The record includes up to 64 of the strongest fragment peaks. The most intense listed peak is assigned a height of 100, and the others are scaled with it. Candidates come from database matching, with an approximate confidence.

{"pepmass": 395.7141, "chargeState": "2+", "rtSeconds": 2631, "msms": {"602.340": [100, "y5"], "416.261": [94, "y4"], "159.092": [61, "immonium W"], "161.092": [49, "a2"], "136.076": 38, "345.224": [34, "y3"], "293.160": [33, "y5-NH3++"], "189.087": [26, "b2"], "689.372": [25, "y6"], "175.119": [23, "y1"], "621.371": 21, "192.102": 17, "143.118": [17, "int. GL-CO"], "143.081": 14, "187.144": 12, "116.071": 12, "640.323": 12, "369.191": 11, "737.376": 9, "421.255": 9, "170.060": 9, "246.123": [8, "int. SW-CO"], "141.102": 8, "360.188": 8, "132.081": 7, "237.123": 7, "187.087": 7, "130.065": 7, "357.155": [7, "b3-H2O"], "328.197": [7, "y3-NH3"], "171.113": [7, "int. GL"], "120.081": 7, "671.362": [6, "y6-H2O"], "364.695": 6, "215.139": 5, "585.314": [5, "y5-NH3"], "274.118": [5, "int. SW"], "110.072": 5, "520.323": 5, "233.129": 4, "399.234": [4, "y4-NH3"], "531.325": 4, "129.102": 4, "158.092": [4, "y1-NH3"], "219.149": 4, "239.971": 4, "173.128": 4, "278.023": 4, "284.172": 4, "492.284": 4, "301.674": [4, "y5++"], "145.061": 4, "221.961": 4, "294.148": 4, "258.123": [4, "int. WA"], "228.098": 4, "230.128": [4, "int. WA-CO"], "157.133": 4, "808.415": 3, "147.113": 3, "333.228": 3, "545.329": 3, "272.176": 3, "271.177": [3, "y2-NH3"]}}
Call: TSWAGLR
Confidence: 0.99
Modifications: none; Molecular formula: C35H55N11O10; Precursor error: +0.4 ppm; Bond coverage: 5 of 6; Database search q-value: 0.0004; Neutral mass: 789.414 Da; Order not fixed by the main ion series: G5-L6

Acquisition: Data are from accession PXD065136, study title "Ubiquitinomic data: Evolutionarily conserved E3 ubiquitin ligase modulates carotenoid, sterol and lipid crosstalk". Sample from Phaffia rhodozyma. Sample conditions: strain: CBS 6938; material: cells; time: 12 h culture; extract: K-ε-GG ubiquitin remnant peptide enrichment. Peptides were produced with trypsin as the protease. These are HCD spectra acquired on Q Exactive HF-X.